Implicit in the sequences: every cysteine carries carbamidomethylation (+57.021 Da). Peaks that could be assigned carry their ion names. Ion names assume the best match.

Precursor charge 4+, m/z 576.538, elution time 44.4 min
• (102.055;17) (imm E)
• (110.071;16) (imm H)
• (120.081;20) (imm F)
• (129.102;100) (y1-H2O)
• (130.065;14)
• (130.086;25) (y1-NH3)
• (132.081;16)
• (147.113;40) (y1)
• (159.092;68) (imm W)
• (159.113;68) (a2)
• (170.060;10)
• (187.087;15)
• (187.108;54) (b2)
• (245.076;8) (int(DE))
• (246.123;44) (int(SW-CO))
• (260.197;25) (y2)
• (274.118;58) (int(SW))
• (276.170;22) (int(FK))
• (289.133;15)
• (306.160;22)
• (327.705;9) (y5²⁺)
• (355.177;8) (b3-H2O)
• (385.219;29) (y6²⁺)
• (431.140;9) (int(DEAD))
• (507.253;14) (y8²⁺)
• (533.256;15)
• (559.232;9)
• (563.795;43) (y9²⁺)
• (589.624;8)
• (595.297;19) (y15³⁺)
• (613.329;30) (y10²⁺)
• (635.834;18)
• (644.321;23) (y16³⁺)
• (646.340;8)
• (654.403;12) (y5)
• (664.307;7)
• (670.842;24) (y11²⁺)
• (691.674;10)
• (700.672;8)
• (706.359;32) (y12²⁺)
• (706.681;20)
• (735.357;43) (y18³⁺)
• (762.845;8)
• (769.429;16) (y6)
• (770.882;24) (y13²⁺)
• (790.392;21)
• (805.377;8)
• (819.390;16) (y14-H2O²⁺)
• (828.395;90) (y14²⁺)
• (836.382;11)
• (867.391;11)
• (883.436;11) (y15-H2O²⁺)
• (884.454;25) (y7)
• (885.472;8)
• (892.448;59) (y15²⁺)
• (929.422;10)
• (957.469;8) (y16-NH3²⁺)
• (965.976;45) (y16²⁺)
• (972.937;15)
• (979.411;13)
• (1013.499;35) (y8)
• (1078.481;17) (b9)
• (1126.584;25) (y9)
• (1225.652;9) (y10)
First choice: VSWFKDEADVLEDDRTHIK (prob. 99%)
Theoretical neutral mass: 2302.1230 Da; Bond coverage: 16 of 18; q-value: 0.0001; From protein: Titin (TTN, Q8WZ42); Residues: 17777-17795; Taxon: Homo sapiens

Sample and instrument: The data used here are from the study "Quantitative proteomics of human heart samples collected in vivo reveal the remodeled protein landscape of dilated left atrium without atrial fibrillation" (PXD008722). Sample origin: Homo sapiens. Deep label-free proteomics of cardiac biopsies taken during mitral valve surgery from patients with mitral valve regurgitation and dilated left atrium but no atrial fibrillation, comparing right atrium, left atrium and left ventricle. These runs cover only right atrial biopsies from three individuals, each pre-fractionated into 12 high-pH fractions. Recorded for this sample: material: right atrium biopsy; clinical group: mitral valve regurgitation; fraction: 4. The digest was prepared with trypsin. The fragmentation method was HCD, and the measurements were made on Q Exactive.